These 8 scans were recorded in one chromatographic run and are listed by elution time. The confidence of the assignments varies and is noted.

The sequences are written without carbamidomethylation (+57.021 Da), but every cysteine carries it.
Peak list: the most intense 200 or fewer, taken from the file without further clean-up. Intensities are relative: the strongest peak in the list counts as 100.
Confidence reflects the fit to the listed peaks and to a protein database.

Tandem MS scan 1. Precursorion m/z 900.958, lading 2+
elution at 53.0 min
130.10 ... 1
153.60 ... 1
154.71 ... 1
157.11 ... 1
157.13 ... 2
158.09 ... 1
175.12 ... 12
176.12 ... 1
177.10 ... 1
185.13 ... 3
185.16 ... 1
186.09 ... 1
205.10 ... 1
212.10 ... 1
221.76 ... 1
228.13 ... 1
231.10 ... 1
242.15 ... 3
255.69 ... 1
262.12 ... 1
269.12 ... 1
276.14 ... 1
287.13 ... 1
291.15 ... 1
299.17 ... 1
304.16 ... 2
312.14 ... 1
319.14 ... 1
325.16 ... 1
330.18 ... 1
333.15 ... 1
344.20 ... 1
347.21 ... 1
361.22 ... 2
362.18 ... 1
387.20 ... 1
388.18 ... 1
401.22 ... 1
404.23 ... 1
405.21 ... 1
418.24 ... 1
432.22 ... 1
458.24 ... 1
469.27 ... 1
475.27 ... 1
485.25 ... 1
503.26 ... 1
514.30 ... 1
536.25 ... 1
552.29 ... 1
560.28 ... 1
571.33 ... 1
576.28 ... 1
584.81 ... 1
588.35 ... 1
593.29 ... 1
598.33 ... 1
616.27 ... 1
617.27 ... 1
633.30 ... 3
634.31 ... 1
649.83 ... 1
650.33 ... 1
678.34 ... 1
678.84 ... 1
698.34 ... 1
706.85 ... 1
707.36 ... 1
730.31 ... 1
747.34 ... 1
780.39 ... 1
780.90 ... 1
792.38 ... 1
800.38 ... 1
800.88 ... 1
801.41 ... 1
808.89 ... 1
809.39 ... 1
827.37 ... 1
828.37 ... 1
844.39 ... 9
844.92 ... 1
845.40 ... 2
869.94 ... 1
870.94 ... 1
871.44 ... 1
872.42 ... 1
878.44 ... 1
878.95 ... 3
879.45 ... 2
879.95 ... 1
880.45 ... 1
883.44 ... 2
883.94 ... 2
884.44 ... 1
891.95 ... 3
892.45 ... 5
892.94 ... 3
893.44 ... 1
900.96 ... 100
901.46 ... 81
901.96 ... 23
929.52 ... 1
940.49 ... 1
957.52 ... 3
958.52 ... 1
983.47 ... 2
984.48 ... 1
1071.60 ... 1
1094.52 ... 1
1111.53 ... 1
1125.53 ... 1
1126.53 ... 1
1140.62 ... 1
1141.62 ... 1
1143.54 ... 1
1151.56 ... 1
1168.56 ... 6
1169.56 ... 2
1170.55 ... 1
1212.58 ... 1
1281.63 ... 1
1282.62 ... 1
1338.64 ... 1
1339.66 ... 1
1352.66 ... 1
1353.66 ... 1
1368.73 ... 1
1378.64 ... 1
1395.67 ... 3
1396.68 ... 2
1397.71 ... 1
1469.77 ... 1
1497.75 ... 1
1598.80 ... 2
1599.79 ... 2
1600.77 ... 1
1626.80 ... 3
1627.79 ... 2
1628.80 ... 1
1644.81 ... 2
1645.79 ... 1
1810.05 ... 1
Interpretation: LAGFGGLGQRPNPMTER
Confidence: 0.99
Alternative assignments: none
PTMs: none
Monoisotopic mass: 1799.9101 Da
Share of listed intensity explained: 86%
Peak annotations:
175.12	y1
304.16	y2
405.21	y3
536.25	y4
633.30	y5
747.34	y6
844.39	y7
593.29	y10^2
649.83	y11^2
678.34	y12^2
706.85	y13^2
780.39	y14^2
808.89	y15^2
185.13	b2
242.15	b3
503.26	b6
957.52	b10
584.81	b12^2
1497.75	b15
1626.80	b16
157.11	y1-18
158.09	y1-17
287.13	y2-17
387.20	y3-18
388.18	y3-17
616.27	y5-17
730.31	y6-17
827.37	y7-17
983.47	y8-17
1111.53	y9-17
1281.63	y11-17
1338.64	y12-17
1395.67	y13-17
698.34	y13-17^2
800.38	y15-17^2
485.25	b6-18
598.33	b7-18
157.13	a2
475.27	a6
929.52	a10
1469.77	a15
1598.80	a16
891.95	p-18^2
892.45	p-17^2
900.96	p^2
177.10	int. GF-28
186.09	int. GQ
205.10	int. GF
212.10	int. PN
228.13	int. GGL
231.10	int. TE
262.12	int. GFG
299.17	int. LGQ
319.14	int. GFGG
333.15	int. AGFG
176.12	y1 iso1
617.27	y5-17 iso1
634.31	y5 iso1
650.33	y11^2 iso1
678.84	y12^2 iso1
707.36	y13^2 iso1
780.90	y14^2 iso1
800.88	y15-17^2 iso1
809.39	y15^2 iso1
845.40	y7 iso1
892.94	p-17^2 iso1
893.44	p-17^2 iso2
901.46	p^2 iso1
901.96	p^2 iso2
958.52	b10 iso1
1396.68	y13-17 iso1
1599.79	a16 iso1
1627.79	b16 iso1
1628.80	b16 iso2

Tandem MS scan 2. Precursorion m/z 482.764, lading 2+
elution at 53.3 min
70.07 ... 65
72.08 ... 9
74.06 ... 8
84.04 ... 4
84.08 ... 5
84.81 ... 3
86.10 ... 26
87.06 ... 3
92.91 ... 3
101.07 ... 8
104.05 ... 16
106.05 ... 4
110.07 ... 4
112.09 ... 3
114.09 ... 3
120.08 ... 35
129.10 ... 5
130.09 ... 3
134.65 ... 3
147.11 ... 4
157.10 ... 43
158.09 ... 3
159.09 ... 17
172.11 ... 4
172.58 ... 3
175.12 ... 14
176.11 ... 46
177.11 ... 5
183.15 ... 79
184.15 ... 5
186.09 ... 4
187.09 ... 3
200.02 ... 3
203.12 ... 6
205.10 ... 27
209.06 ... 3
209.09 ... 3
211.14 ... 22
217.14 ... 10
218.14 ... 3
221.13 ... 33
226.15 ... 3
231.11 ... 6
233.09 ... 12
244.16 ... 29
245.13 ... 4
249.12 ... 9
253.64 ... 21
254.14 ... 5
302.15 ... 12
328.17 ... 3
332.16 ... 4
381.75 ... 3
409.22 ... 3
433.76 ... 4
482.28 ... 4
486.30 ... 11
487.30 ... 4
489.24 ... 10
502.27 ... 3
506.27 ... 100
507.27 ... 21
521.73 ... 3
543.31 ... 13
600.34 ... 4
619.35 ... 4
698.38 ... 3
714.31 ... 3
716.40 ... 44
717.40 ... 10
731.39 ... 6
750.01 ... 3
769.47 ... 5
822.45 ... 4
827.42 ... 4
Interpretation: FTPIPFSR
Confidence: 0.99
Alternative assignments: none
PTMs: none
Monoisotopic mass: 963.5178 Da
Share of listed intensity explained: 58%
Peak annotations:
175.12	y1
409.22	y3
506.27	y4
253.64	y4^2
619.35	y5
716.40	y6
249.12	b2
158.09	y1-17
489.24	y4-17
231.11	b2-18
328.17	b3-18
221.13	a2
183.15	int. PI-28
211.14	int. PI
245.13	int. PF
332.16	int. PFS
70.07	imm. P
74.06	imm. T
86.10	imm. L/I
112.09	imm. R-17
120.08	imm. F
184.15	int. PI-28 iso1
254.14	y4^2 iso1
507.27	y4 iso1
717.40	y6 iso1

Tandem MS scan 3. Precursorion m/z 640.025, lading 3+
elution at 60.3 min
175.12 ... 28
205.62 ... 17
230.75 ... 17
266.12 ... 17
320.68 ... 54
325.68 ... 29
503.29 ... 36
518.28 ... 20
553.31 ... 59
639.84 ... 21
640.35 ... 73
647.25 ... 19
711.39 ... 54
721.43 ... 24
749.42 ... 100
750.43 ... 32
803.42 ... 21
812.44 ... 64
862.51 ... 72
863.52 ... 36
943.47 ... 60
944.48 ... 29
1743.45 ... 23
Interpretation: DRPALPVIIMTAHGTVAR
Confidence: 0.99
Alternative assignments: none
PTMs: none
Monoisotopic mass: 1917.0618 Da
Share of listed intensity explained: 77%
Peak annotations:
175.12	y1
503.29	y5
320.68	y6^2
711.39	y7
812.44	y8
943.47	y9
553.31	b5
325.68	b6^2
749.42	b7
862.51	b8
721.43	a7
266.12	int. AHG
750.43	b7 iso1
863.52	b8 iso1
944.48	y9 iso1

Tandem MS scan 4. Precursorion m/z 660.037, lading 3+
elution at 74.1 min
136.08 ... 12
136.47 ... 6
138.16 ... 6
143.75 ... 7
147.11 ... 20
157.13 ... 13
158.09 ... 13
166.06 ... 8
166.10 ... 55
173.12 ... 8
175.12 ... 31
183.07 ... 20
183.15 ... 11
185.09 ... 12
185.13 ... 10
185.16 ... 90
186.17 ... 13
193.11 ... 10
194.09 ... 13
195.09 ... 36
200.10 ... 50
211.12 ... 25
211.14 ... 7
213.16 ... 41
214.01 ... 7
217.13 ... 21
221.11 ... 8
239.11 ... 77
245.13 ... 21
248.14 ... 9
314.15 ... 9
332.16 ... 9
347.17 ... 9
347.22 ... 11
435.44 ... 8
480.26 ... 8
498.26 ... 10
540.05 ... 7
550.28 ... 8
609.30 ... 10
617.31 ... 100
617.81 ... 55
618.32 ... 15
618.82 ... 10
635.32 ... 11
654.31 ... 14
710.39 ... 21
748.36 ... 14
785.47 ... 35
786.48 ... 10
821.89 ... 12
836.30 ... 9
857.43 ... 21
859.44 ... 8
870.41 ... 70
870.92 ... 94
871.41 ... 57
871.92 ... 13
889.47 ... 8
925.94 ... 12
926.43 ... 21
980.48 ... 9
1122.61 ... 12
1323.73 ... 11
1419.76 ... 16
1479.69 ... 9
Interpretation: VIAQFPSIAEHPLIDTVK
Confidence: 0.90
Alternative assignments: none
PTMs: none
Monoisotopic mass: 1977.0935 Da
Share of listed intensity explained: 19%
Peak annotations:
147.11	y1
347.22	y3
785.47	y7
1122.61	y10
1419.76	y13
710.39	y13^2
213.16	b2
185.16	a2
186.17	a2 iso1
786.48	y7 iso1

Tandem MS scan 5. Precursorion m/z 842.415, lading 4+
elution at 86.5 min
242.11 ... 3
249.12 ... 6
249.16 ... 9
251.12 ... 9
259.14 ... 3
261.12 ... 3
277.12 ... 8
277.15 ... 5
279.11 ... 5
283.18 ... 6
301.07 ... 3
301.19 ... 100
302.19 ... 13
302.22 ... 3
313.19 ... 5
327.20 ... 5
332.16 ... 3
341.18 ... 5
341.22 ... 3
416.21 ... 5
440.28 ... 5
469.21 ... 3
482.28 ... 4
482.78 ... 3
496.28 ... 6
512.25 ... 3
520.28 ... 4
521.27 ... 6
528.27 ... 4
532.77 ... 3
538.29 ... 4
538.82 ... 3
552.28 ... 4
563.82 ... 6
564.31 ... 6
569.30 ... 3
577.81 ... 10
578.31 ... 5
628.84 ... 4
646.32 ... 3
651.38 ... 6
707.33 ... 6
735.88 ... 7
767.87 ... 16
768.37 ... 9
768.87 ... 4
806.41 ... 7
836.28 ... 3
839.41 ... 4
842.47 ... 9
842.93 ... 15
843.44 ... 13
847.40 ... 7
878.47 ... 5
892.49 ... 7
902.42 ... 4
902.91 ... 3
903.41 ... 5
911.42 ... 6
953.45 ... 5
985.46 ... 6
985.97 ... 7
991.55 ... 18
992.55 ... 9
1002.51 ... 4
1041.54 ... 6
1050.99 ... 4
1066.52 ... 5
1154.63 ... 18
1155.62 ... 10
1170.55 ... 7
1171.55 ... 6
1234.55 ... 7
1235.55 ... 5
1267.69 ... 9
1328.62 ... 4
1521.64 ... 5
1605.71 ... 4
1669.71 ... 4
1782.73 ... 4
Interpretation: LPTKPNPSGVYIMFEGTPYAHLM[Oxidation]VYQDPGK
Confidence: 0.90
Alternative assignments: none
PTMs: oxidation on M23
Monoisotopic mass: 3365.6465 Da
Share of listed intensity explained: 59%
Peak annotations:
301.19	y3
416.21	y4
707.33	y6
806.41	y7
1066.52	y9
767.87	y13^2
512.25	y13^3
911.42	y16^2
440.28	b4
651.38	b6
892.49	b9
991.55	b10
496.28	b10^2
1154.63	b11
577.81	b11^2
283.18	y3-18
902.42	y16-18^2
569.30	b11-17^2
242.11	int. PSG
249.12	int. FE-28
249.16	int. YI-28
251.12	int. MF-28
261.12	int. PY
277.12	int. FE
277.15	int. YI
279.11	int. MF
327.20	int. PTK
332.16	int. PYA
341.18	int. PSGV
538.29	int. PTKPN
552.28	int. PNPSGV
302.19	y3 iso1
578.31	b11^2 iso1
768.37	y13^2 iso1
768.87	y13^2 iso2
992.55	b10 iso1

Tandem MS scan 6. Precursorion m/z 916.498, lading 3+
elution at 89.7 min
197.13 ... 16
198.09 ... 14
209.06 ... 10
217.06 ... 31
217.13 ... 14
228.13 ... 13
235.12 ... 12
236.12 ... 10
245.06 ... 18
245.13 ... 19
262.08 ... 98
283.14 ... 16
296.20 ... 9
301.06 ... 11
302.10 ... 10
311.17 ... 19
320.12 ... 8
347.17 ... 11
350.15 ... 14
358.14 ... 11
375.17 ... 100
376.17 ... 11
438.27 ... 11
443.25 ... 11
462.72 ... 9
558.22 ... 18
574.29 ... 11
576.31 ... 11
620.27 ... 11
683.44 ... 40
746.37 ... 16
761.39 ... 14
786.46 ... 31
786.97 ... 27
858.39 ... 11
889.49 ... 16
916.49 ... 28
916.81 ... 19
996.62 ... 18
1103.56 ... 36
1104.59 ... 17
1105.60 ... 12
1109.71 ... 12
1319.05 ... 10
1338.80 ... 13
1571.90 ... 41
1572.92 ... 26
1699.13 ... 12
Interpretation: M[Oxidation]NLLDMETVLPHDLINAKPVVAAVK
Confidence: 0.90
Alternative assignments: none
PTMs: oxidation on M1
Monoisotopic mass: 2746.4761 Da
Share of listed intensity explained: 54%
Peak annotations:
683.44	y7
996.62	y10
786.46	y15^2
262.08	b2
375.17	b3
198.09	b2-64
245.06	b2-17
311.17	b3-64
358.14	b3-17
347.17	a3
916.49	p^3
197.13	int. PV
228.13	int. NL
235.12	int. PH
296.20	int. PVV
350.15	int. PHD
443.25	int. ETVL
576.31	int. PHDLI
376.17	b3 iso1
786.97	y15^2 iso1

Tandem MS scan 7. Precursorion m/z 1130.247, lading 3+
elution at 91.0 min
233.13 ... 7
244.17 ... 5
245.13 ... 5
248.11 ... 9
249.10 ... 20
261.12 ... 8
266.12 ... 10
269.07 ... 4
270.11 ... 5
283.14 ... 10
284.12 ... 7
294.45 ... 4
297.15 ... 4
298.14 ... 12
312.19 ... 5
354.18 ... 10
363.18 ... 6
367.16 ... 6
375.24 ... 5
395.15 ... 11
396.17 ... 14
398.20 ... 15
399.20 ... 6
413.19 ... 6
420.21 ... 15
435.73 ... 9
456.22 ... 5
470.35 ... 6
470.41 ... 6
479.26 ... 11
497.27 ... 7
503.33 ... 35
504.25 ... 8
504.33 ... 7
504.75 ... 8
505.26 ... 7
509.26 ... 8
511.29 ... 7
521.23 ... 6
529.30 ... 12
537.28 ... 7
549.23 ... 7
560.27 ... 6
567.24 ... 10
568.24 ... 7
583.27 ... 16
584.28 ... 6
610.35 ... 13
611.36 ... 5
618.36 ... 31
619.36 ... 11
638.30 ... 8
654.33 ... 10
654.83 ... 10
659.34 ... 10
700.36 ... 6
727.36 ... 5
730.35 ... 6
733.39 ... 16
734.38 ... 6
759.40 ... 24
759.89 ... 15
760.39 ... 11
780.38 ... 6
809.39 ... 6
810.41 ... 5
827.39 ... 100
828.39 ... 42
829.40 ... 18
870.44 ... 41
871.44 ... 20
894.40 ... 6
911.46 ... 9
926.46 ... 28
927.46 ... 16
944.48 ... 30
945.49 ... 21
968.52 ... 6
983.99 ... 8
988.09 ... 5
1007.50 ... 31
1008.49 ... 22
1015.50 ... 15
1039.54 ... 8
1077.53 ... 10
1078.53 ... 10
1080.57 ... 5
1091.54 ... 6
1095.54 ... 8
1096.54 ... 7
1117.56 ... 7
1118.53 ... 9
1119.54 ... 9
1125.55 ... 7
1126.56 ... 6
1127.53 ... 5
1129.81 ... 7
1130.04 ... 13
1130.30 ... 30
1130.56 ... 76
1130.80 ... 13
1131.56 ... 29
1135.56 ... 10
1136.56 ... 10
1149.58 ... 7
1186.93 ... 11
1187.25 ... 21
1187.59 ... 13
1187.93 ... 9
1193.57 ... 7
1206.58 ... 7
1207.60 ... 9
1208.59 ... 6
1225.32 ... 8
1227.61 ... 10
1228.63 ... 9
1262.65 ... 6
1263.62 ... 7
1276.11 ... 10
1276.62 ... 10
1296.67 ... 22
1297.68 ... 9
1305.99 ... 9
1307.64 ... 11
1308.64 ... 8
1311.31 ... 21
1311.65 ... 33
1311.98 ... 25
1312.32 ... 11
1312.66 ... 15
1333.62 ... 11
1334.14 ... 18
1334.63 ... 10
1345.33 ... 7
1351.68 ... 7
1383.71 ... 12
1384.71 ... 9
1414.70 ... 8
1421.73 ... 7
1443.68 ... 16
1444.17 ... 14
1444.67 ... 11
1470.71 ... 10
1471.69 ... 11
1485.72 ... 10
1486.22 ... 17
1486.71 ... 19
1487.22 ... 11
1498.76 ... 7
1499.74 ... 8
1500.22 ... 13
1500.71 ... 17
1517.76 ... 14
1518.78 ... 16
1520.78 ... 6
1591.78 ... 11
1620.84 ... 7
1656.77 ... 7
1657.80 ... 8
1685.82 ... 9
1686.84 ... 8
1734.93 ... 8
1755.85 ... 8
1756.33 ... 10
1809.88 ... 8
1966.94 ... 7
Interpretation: QHFLEAANLAPGDKVIWDSPALAPFGNPTSPK
Confidence: 0.60
Alternative assignments: none
Peak annotations:
244.17	y2
529.30	y5
700.36	y7
944.48	y9
1015.50	y10
1383.71	y14
1498.76	y15
1296.67	y25^2
266.12	b2
413.19	b3
399.20	b7^2
456.22	b8^2
1095.54	b10
511.29	y5-18
829.40	y8-18
926.46	y9-18
248.11	b2-18
249.10	b2-17
396.17	b3-17
509.26	b4-17
638.30	b5-17
780.38	b7-17
894.40	b8-17
1007.50	b9-17
504.25	b9-17^2
1077.53	b10-18
1078.53	b10-17
1262.65	b24-18^2
1421.73	b27-18^2
1470.71	b28-17^2
1520.78	b29-18^2
270.11	int. PGD
398.20	int. PGDK
497.27	int. PGDKV
610.35	int. PGDKVI
611.36	int. PGDKVI iso1
927.46	y9-18 iso1
1096.54	b10 iso1
1384.71	y14 iso1

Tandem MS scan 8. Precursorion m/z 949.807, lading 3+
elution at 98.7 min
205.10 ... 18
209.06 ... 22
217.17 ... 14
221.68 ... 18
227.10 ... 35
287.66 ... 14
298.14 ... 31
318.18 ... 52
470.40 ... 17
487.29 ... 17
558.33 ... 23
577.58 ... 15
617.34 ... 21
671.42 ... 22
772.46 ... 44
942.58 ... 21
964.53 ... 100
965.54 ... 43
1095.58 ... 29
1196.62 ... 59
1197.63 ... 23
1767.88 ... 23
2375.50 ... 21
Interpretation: GFLLWSVDYPEASSVTMPAVVASGHAR
Confidence: 0.60
Alternative assignments: none
Peak annotations:
964.53	y10
1095.58	y11
1196.62	y12
205.10	b2
318.18	b3
617.34	b5
227.10	int. PE
298.14	int. PEA
965.54	y10 iso1
1197.63	y12 iso1

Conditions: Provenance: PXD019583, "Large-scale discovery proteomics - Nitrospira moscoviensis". The biological material was derived from Nitrospira moscoviensis. Deep discovery proteomics of the nitrite-oxidizing bacterium Nitrospira moscoviensis grown on nitrite in a membrane bioreactor, to confirm expression of a genome-scale metabolic model. A soluble/whole-cell protein digest was split into 8 high pH reversed-phase fractions, and a membrane protein fraction was digested with five protease schemes; each was injected in duplicate. Recorded for this sample: run type: fraction series; strain: M-1; genome: NZ_CP011801.1; material: cells; medium: NOB mineral salts medium with nitrite; setting: membrane bioreactor, steady state; extract: soluble protein fraction, high pH reversed-phase fractionated; fraction: high pH fraction 7. Digestion was done with trypsin. Spectra from Q Exactive.